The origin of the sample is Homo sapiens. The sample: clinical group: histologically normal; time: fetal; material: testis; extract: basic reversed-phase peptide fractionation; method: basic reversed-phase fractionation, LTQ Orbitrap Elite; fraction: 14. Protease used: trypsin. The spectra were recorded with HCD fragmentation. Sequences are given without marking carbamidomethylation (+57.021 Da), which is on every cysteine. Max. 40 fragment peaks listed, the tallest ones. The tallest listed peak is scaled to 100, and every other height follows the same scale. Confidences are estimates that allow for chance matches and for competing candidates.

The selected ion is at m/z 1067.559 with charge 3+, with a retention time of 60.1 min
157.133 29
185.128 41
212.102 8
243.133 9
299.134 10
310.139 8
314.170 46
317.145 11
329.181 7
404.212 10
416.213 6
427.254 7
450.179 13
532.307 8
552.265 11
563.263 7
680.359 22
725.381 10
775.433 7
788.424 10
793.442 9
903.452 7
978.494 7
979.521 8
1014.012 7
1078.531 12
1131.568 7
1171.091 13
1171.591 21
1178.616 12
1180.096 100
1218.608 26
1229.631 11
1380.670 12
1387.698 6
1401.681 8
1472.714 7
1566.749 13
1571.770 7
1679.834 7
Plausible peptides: {"ALELSGTAVPPDLEKLWSDFKDQQKAEGK": "high"}
Mods: none; Formula: C143H226N36O47; Intensity explained: 75%; Protein: Probable ATP-dependent RNA helicase DDX46 (DDX46, Q7L014); Residues: 737-765; Species: Homo sapiens; Measured neutral mass: 3199.655 Da; Residues whose order the peaks leave open: A1-L2, S5-A8, P11-K15, S18-D19, F20-K21, A26-K29
Marked peaks: 404.21 is y4+, 532.31 is y5+, 788.42 is y7+, 903.45 is y8+, 1178.62 is y10+, 1380.67 is y12+, 1566.75 is y13+, 1679.83 is y14+, 1131.57 is y19++, 1180.10 is y20++, 1229.63 is y21++, 1387.70 is y25++, 185.13 is b2+, 314.17 is b3+, 427.25 is b4+, 1171.09 is y20-H2O++, 1171.59 is y20-NH3++, 725.38 is b8-H2O+, 157.13 is a2+, 243.13 is internal-LE, 310.14 is internal-PPD, 317.15 is internal-SGTA, 329.18 is internal-KAE, 552.27 is internal-PPDLE, 680.36 is internal-PPDLEK